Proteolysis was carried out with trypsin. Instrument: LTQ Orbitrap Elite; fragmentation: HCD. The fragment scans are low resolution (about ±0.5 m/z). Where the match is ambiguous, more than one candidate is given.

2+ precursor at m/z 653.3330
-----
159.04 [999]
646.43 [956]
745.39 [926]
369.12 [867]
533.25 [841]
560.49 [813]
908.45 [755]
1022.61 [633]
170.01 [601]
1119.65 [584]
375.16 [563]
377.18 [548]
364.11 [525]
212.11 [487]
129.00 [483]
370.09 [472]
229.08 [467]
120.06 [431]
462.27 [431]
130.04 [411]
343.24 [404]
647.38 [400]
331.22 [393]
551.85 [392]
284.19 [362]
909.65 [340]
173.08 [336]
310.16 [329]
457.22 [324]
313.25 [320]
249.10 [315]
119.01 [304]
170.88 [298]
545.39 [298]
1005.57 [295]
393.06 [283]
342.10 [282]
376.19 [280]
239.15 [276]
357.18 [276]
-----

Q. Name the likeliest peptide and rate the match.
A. WPNYVIANSNK
ID confidence: 0.99
Not ruled out: none

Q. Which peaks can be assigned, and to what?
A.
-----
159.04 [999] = n/a
646.43 [956] = y6
745.39 [926] = y7
369.12 [867] = n/a
533.25 [841] = y5
560.49 [813] = y10++
908.45 [755] = y8
1022.61 [633] = y9
170.01 [601] = n/a
1119.65 [584] = y10
375.16 [563] = n/a
377.18 [548] = n/a
364.11 [525] = n/a
212.11 [487] = n/a
129.00 [483] = n/a
370.09 [472] = n/a
229.08 [467] = n/a
120.06 [431] = n/a
462.27 [431] = y4
130.04 [411] = n/a
343.24 [404] = n/a
647.38 [400] = y6 13C
331.22 [393] = n/a
551.85 [392] = n/a
284.19 [362] = b2
909.65 [340] = n/a
173.08 [336] = n/a
310.16 [329] = n/a
457.22 [324] = n/a
313.25 [320] = n/a
249.10 [315] = n/a
119.01 [304] = n/a
170.88 [298] = n/a
545.39 [298] = n/a
1005.57 [295] = y9-NH3
393.06 [283] = n/a
342.10 [282] = n/a
376.19 [280] = n/a
239.15 [276] = n/a
357.18 [276] = n/a
-----

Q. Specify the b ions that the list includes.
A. b2.

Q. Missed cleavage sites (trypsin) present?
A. No missed sites.